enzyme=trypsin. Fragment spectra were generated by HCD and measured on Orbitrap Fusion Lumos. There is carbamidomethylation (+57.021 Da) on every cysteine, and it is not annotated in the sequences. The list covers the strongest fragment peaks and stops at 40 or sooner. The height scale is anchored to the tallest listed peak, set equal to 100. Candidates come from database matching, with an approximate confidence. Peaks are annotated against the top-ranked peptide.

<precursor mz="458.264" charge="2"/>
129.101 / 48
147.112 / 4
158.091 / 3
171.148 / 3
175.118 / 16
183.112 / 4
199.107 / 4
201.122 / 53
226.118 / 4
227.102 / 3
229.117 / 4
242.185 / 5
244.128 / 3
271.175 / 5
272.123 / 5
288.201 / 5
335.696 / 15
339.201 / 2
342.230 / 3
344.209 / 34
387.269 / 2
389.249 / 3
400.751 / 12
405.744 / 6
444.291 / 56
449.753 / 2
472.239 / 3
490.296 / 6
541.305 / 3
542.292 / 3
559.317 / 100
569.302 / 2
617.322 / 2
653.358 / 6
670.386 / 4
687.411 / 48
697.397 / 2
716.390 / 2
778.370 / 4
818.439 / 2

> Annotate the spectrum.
{"175.118": "y1 +R", "288.201": "y2 +I", "387.269": "y3 +V", "444.291": "y4 +G", "559.317": "y5 +D", "687.411": "y6 +K", "344.209": "y6 2+", "400.751": "y7 2+ +L", "229.117": "b2 +DL", "472.239": "b4 +KD", "158.091": "y1-NH3", "271.175": "y2-NH3", "541.305": "y5-H2O", "542.292": "y5-NH3", "670.386": "y6-NH3", "335.696": "y6-NH3 2+", "339.201": "b3-H2O", "201.122": "a2", "449.753": "p-NH3 2+", "242.185": "int(LK)", "244.128": "int(KD)", "272.123": "int(DGV)"}

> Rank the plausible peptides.
1) DLKDGVIR, 0.99

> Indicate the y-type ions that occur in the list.
y1, y2, y3, y4, y5, y6 and y7.

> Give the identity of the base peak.
Assignment for m/z 559.317: y5, i.e. the last 5 residues (DGVIR), charge 1+.

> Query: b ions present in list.
b2 and b4.

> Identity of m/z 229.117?
The ion b2 accounts for m/z 229.117: the first 2 residues (DL), charge 1+.